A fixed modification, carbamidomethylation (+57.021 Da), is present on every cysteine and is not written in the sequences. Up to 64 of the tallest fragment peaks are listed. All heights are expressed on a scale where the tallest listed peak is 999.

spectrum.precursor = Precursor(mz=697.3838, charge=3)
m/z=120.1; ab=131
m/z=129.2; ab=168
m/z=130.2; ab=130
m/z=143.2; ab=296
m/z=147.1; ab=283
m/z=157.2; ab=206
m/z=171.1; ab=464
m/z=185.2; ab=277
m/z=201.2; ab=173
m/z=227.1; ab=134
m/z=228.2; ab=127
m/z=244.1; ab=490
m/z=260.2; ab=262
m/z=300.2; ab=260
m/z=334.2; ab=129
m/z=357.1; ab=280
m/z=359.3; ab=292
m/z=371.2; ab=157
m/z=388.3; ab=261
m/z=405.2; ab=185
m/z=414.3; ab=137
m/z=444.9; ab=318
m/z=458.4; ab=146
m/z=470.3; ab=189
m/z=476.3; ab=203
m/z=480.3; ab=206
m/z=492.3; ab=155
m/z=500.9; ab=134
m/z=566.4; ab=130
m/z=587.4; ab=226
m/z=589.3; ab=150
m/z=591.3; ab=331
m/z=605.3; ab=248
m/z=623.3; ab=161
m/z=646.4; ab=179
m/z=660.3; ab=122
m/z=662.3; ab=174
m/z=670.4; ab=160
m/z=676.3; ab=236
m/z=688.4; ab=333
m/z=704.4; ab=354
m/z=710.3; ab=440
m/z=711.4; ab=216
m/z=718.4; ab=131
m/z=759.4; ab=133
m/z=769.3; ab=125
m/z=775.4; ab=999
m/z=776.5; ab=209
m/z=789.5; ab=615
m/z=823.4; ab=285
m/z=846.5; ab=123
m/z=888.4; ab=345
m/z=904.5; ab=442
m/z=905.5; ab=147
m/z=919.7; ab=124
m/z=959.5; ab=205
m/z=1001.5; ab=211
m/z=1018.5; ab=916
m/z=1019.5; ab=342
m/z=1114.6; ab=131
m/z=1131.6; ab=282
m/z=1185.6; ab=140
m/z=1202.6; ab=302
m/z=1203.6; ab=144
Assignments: y1+ +K 147.1, y2+ +I 260.2, y3+ +V 359.3, y4+ +V 458.4, y5+ +E 587.4, y6+ +T 688.4, y7+ +T 789.5, y8+ +D 904.5, y9+ +N 1018.5, y10+ +L 1131.6, y10++ 566.4, y11+ +A 1202.6, b2+ +VA 171.1, b3+ +E 300.2, b4+ +A 371.2, b6+ +GY 591.3, b7+ +I 704.4, b8+ +A 775.4, b9+ +I 888.4, b9++ 444.9, b10+ +A 959.5, b10++ 480.3, y6-H2O+ 670.4, y9-NH3+ 1001.5, y10-NH3+ 1114.6, y11-NH3+ 1185.6, a2+ 143.2, b8+ M+1 776.5, y8+ M+1 905.5, y9+ M+1 1019.5, y11+ M+1 1203.6
Call: VAEAGYIAIALNDTTEVVIK
Reliability: very high
Mods: none; Chemical formula: C94H156N22O31; Monoisotopic mass: 2089.1307 Da; Explained intensity: 60%; Cleavages seen: 17 of 19; Order taken from the database: V1-A2, G5-Y6

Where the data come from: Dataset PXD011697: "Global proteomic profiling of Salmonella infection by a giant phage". Sample conditions: organism: Salmonella enterica serovar Typhimurium; material: cells; medium: M9CA medium with glucose. Digestion of the proteins employed trypsin. The data come from Orbitrap Fusion Lumos. Fragment tolerance: 0.5 m/z.